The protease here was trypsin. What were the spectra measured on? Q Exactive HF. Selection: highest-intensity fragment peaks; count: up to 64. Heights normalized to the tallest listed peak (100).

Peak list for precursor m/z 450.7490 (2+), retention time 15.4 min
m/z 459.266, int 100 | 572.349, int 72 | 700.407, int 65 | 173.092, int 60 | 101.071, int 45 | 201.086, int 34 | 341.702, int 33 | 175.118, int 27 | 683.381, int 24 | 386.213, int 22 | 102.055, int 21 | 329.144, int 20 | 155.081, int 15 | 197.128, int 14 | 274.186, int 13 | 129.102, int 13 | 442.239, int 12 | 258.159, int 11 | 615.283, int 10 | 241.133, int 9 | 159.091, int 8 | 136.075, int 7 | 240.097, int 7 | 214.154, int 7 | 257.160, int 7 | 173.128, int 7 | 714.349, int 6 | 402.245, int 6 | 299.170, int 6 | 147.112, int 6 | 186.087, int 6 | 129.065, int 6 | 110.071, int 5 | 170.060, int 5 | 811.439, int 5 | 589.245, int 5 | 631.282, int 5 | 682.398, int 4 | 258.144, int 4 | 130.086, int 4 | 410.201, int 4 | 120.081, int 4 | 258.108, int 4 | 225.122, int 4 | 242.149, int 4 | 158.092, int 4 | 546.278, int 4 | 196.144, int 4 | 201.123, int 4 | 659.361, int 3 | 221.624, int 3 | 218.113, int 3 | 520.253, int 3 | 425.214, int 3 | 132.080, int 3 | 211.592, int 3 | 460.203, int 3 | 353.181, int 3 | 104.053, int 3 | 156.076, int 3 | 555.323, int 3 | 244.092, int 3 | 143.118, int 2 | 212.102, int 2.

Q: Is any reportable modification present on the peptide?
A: None.

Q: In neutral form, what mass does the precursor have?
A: Using (m/z − 1.00728) × 2, the mass is 899.483 Da.

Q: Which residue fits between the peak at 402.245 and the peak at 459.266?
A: The gap equals 57.021 and corresponds to glycine (G), which has a residue mass of 57.021.

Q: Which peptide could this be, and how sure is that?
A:
#1 AEQLGQVR: secure

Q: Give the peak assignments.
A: 175.118 y1 | 274.186 y2 | 402.245 y3 | 459.266 y4 | 572.349 y5 | 700.407 y6 | 201.086 b2 | 329.144 b3 | 158.092 y1-NH3 | 257.160 y2-NH3 | 221.624 y4-NH3^2 | 555.323 y5-NH3 | 683.381 y6-NH3 | 811.439 y7-H2O | 173.092 a2 | 186.087 int. GQ | 214.154 int. QL-CO | 240.097 int. EQ-H2O | 242.149 int. QL | 258.108 int. EQ | 299.170 int. QLG | 101.071 Imm-Q | 102.055 Imm-E

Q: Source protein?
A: Tight junction protein ZO-1-like isoform X1 (LOC116307187, A0A6P8J083, Actinia tenebrosa), residues 806 to 813.

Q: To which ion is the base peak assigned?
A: m/z: 459.266 | Ion: y4 | Description: the last 4 residues (GQVR), charge 1+

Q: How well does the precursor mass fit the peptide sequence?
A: The expected m/z is 450.7485, making the error +1.1 ppm.